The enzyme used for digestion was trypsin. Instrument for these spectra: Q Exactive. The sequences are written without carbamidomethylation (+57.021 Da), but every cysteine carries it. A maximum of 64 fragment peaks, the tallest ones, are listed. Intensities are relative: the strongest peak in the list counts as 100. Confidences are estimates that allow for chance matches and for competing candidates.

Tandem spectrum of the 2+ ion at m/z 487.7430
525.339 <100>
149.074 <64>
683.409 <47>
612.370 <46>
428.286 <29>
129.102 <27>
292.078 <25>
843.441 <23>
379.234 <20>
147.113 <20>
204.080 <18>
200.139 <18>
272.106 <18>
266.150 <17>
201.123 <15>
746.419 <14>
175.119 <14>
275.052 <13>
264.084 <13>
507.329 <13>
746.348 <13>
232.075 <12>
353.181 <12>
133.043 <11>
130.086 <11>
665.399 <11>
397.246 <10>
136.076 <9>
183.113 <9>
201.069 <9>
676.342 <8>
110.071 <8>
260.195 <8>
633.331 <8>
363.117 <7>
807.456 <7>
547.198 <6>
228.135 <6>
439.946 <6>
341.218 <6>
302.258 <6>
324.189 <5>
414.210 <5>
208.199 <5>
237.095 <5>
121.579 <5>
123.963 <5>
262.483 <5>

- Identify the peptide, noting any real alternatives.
  1) MCASPPAIK: 99%

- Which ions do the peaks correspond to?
  y1-18 129.10
y1-17 130.09
imm C(cam) 133.04
y1 147.11
int CA-28 204.08
int CA 232.08
y2 260.20
a2 264.08
int PPA 266.15
b2 292.08
int ASPP 353.18
b3 363.12
int PPAI 379.23
y4 428.29
y5 525.34
b5 547.20
y6 612.37
y7-18 665.40
y7 683.41
y8 843.44

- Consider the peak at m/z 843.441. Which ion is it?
  Assignment for m/z 843.441: y8, i.e. the last 8 residues (CASPPAIK), charge 1+.

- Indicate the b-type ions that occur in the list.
  b2, b3 and b5.